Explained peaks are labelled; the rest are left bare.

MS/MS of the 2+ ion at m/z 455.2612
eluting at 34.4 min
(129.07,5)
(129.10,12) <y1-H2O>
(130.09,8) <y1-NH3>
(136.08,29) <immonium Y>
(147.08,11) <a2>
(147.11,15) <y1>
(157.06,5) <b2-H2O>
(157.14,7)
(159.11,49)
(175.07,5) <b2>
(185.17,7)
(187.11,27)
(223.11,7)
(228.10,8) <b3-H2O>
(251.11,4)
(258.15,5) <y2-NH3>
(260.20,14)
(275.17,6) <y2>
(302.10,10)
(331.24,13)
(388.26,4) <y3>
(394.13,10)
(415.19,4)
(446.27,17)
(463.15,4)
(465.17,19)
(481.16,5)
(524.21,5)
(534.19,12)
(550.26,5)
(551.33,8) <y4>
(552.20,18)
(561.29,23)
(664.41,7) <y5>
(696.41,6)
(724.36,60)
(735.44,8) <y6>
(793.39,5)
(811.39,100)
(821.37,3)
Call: SSALYIQK (prob. 99%)
Molecular formula: C41H68N10O13
Monoisotopic mass: 908.4967 Da
Intensity explained: 23%
Backbone bonds with an ion: 6 of 7
Protein: Hydroxymethylglutaryl-CoA synthase (KII88_06345, A0AB35G0E6)
Position in protein: 87-94
Observed mass: 908.508 Da
Stretches of unproven order: none

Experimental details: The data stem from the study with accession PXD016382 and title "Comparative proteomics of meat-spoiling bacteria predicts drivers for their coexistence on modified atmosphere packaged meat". Sample conditions: material: bacterial cells; medium: meat simulation medium; time: exponential growth phase. Proteolysis was carried out with trypsin. Instrument: Q Exactive HF-X, HCD.